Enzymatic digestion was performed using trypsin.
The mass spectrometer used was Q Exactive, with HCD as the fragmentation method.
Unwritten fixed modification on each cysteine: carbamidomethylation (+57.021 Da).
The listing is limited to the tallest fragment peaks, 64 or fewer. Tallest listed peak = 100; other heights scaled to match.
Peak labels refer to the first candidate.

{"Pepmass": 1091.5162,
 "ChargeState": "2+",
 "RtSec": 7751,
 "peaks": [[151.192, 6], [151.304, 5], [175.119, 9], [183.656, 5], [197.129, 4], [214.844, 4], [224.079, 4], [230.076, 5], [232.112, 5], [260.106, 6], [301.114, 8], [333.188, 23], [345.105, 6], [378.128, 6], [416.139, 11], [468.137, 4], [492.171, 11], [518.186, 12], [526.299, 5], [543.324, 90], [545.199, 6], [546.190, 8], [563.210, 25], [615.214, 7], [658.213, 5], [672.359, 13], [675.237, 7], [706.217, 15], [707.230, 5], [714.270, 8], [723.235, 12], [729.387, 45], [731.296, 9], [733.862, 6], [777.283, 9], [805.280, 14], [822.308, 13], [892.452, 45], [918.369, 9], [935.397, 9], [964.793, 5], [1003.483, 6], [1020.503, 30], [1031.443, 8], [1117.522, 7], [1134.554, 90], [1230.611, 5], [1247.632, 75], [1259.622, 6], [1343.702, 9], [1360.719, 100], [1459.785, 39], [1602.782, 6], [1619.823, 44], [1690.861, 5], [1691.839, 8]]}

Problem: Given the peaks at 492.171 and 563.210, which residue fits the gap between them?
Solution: Spacing 71.039 -> alanine (A), residue mass 71.037.

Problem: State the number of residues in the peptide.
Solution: Number of residues: 19.

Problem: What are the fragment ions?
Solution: y12 (1360.719), y10 (1134.554), y5 (543.324), y11 (1247.632), y7 (729.387), y8 (892.452), y14 (1619.823), y13 (1459.785), y9 (1020.503), b5 (563.210), y3 (333.188), b6-NH3 (706.217), b7-NH3 (805.280), b7 (822.308), y6 (672.359), b6 (723.235), int DDNA (416.139), b4 (492.171), b8 (935.397), y12-NH3 (1343.702), b8-NH3 (918.369), y1 (175.119), b5-NH3 (546.190), int DNA (301.114), b9-NH3 (1031.443), y10-NH3 (1117.522), b5-H2O (545.199), int CV (260.106), y14-NH3 (1602.782), y9-NH3 (1003.483), int DDN (345.105), b3 (378.128), y15 (1690.861), y5-NH3 (526.299), y11-NH3 (1230.611), int DN (230.076), int CV-CO (232.112)

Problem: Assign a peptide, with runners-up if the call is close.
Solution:
- FDDNACVLLNQYGEPLGTR: confident, 99%

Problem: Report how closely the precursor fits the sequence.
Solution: Computed m/z 1091.5153, giving +0.8 ppm error.

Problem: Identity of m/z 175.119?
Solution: The signal at m/z 175.119 corresponds to y1, namely the last residue (R), charge 1+.

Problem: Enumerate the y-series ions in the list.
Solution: y1, y3, y5, y6, y7, y8, y9, y10, y11, y12, y13, y14 and y15.